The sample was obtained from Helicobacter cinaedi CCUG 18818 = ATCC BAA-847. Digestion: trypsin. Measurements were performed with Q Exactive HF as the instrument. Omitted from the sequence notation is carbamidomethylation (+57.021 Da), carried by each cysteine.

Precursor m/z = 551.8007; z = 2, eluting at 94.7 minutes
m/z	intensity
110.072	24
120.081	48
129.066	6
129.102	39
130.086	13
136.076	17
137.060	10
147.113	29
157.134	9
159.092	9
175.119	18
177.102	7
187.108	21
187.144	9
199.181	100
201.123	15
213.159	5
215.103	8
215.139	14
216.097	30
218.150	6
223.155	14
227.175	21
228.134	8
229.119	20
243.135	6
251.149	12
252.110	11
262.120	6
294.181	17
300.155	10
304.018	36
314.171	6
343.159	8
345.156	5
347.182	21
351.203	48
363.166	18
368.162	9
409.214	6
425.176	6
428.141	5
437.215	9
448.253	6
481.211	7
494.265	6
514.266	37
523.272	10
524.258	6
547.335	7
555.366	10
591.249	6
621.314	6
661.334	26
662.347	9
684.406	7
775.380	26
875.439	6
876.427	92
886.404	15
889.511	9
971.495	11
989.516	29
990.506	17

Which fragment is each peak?
147.113 (y1 +K), 294.181 (y2 +F), 351.203 (y3 +G), 514.266 (y4 +Y), 661.334 (y5 +F), 775.380 (y6 +N), 876.427 (y7 +T), 989.516 (y8 +L), 227.175 (b2 +IL), 129.102 (y1-H2O), 130.086 (y1-NH3), 971.495 (y8-H2O), 199.181 (a2), 187.144 (internal LT-CO), 215.139 (internal LT), 216.097 (internal TN), 262.120 (internal NF), 345.156 (internal TNF-H2O), 363.166 (internal TNF), 368.162 (internal FYG), 120.081 (immonium F), 136.076 (immonium Y)

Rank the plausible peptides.
1. ILTNFYGFK (prob. 0.99)

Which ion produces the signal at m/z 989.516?
The peak at m/z 989.516 is the ion y8, which here means the last 8 residues (LTNFYGFK), charge 1+.

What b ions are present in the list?
b2.

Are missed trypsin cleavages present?
Missed cleavages: none.